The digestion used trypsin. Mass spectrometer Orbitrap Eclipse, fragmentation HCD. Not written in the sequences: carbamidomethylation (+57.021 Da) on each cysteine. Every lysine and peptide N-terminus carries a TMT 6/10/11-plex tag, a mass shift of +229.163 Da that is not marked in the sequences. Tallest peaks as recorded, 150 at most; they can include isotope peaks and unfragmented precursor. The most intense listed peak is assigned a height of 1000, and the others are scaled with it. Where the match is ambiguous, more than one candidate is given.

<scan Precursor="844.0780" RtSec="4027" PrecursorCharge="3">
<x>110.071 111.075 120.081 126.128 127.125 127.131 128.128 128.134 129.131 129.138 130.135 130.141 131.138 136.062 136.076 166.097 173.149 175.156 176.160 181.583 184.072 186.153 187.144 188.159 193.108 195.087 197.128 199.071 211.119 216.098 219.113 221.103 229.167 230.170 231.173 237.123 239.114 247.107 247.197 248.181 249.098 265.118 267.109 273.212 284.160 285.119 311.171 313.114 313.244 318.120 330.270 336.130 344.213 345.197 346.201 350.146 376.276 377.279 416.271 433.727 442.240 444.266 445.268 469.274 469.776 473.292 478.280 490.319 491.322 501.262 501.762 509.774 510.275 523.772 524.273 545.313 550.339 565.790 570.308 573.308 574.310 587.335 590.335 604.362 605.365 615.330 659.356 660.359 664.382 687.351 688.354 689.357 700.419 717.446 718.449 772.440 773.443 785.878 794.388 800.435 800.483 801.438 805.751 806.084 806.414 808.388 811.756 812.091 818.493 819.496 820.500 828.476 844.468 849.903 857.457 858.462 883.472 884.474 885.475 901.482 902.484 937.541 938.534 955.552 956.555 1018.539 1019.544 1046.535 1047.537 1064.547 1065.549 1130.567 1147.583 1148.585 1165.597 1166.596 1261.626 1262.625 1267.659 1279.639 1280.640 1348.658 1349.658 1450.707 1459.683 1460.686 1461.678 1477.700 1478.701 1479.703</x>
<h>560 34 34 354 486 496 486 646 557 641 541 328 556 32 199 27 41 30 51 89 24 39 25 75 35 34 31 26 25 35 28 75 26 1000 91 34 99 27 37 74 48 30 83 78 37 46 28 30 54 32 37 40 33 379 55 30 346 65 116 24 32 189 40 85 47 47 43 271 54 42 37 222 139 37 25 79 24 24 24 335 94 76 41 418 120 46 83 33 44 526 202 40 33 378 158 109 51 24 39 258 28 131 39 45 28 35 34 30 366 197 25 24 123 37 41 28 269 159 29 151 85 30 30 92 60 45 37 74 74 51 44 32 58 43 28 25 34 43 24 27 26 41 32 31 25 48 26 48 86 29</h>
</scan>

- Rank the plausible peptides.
  DVENLTYTNS(+79.97)EHTLNNK (prob. 0.95)

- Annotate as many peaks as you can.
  [(110.07, "immonium H"), (111.08, "immonium H iso1"), (126.13, "reporter"), (127.13, "reporter"), (127.13, "reporter"), (128.13, "reporter"), (128.13, "reporter"), (129.13, "reporter"), (129.14, "reporter"), (130.14, "reporter"), (130.14, "reporter"), (131.14, "reporter"), (136.08, "immonium Y"), (211.12, "internal-HT-CO"), (216.10, "internal-TN"), (221.10, "internal-HT-H2O"), (230.17, "whole tag"), (231.17, "whole tag iso1"), (237.12, "internal-TY-CO"), (239.11, "internal-HT"), (247.11, "internal-TY-H2O"), (249.10, "internal-EH-H2O"), (265.12, "internal-TY"), (267.11, "internal-EH"), (345.20, "b(1)"), (346.20, "b(1) iso1"), (376.28, "y(1)"), (377.28, "y(1) iso1"), (416.27, "a(2)"), (444.27, "b(2)"), (445.27, "b(2) iso1"), (469.27, "y(6)-H2O^2"), (469.78, "y(6)-H2O^2 iso1"), (473.29, "y(2)-NH3"), (478.28, "y(6)^2"), (490.32, "y(2)"), (491.32, "y(2) iso1"), (545.31, "a(3)"), (573.31, "b(3)"), (574.31, "b(3) iso1"), (587.34, "y(3)-NH3"), (604.36, "y(3)"), (605.37, "y(3) iso1"), (659.36, "a(4)"), (660.36, "a(4) iso1"), (687.35, "b(4)"), (688.35, "b(4) iso1"), (689.36, "b(4) iso2"), (700.42, "y(4)-NH3"), (717.45, "y(4)"), (718.45, "y(4) iso1"), (772.44, "a(5)"), (773.44, "a(5) iso1"), (800.44, "b(5)"), (800.48, "y(5)-H2O"), (801.44, "b(5) iso1"), (818.49, "y(5)"), (819.50, "y(5) iso1"), (820.50, "y(5) iso2"), (883.47, "b(6)-H2O"), (884.47, "b(6)-H2O iso1"), (885.48, "b(6)-H2O iso2"), (901.48, "b(6)"), (902.48, "b(6) iso1"), (937.54, "y(6)-H2O"), (938.53, "y(6)-NH3"), (955.55, "y(6)"), (956.56, "y(6) iso1"), (1046.54, "b(7)-H2O"), (1047.54, "b(7)-H2O iso1"), (1064.55, "b(7)"), (1065.55, "b(7) iso1"), (1147.58, "b(8)-H2O"), (1148.59, "b(8)-H2O iso1"), (1165.60, "b(8)"), (1166.60, "b(8) iso1"), (1261.63, "b(9)-H2O"), (1262.63, "b(9)-H2O iso1"), (1267.66, "y(9)-H3PO4"), (1279.64, "b(9)"), (1280.64, "b(9) iso1"), (1348.66, "b(10)-H3PO4"), (1349.66, "b(10)-H3PO4 iso1"), (1477.70, "b(11)-H3PO4"), (1478.70, "b(11)-H3PO4 iso1"), (1479.70, "b(11)-H3PO4 iso2")]

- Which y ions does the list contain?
  y1, y2, y3, y4, y5 and y6.

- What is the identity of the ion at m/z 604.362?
  That's y(3) at m/z 604.362, in other words the last 3 residues (NNK), charge 1+.